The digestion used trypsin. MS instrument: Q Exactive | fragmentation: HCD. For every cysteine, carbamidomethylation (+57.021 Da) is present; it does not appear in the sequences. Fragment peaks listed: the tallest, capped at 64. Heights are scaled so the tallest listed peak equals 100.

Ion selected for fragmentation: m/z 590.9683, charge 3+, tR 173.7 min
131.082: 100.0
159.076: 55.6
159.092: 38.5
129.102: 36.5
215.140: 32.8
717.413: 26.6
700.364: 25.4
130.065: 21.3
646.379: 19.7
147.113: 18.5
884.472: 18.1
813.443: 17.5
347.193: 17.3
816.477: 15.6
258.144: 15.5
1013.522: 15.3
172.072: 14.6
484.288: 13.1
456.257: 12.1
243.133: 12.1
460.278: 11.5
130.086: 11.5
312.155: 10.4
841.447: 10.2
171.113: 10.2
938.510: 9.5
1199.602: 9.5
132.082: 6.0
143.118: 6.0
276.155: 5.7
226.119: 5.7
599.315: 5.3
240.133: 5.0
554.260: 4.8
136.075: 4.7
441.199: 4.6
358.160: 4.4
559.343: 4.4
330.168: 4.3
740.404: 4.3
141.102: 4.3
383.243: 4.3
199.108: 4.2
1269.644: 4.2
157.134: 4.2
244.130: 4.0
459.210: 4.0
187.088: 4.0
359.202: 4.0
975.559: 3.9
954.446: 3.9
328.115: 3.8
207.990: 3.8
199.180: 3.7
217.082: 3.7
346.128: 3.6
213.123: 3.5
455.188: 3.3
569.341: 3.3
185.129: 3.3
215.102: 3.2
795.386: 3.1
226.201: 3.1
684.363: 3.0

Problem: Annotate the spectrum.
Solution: 147.113 -> y1 +K | 383.243 -> y3 +HV | 484.288 -> y4 +T | 599.315 -> y5 +D | 700.364 -> y6 +T | 813.443 -> y7 +L | 884.472 -> y8 +A | 1013.522 -> y9 +E | 1199.602 -> y10 +W | 243.133 -> b2 +LE | 358.160 -> b3 +D | 459.210 -> b4 +T | 129.102 -> y1-H2O | 130.086 -> y1-NH3 | 441.199 -> b4-H2O | 215.140 -> a2 | 330.168 -> a3 | 455.188 -> internal-TDTH | 159.092 -> W immonium

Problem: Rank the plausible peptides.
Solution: LEDTLWEALTDTHVK
Estimated probability: 99%
Looks chimeric with: GNIPTYVINLDLPPSR, 3+, precursor 590.33. Ions: 172.072 -> b2 | 359.202 -> y3 | 456.257 -> y4 | 569.341 -> y5 | 684.363 -> y6